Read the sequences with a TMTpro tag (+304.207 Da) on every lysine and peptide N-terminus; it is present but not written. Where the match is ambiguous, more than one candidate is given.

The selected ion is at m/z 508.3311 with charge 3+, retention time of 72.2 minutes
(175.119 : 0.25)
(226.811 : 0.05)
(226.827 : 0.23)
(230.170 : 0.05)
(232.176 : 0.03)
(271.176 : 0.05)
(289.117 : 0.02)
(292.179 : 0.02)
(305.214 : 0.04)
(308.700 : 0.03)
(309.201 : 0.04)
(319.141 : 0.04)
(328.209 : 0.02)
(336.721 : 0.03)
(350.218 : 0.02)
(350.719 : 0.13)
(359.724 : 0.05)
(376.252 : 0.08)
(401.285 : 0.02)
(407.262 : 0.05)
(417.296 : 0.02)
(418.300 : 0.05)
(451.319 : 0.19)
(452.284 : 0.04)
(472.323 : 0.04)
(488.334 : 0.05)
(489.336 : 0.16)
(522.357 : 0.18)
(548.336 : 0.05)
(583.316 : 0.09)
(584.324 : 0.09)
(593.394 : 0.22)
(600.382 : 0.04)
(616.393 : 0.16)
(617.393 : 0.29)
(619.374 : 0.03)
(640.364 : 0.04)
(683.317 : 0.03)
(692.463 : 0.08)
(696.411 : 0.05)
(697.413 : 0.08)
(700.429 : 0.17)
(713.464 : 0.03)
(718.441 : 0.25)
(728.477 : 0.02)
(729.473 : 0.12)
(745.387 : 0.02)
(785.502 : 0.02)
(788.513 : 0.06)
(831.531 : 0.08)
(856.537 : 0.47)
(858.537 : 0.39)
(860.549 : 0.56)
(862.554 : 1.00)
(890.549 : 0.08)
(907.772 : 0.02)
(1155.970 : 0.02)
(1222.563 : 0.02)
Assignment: ALQTLVAAK (0.99)
Formula: C57[13C]14H125N13[15N]4O18
Mass error: -1.6 ppm
Explained intensity: 27%
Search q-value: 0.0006
Observed mass: 1521.971 Da
Residues whose order the peaks leave open: none
What each peak is: whole tag at 305.214 | b1 at 376.252 | y1 at 451.319 | b2 at 489.336 | y2 at 522.357 | y3 at 593.394 | b3 at 617.393 | y4 at 692.463 | b4-H2O at 700.429 | b4 at 718.441 | y5-NH3 at 788.513 | b5 at 831.531

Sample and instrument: Proteolytic enzyme: trypsin. Instrument used: Orbitrap Fusion Lumos.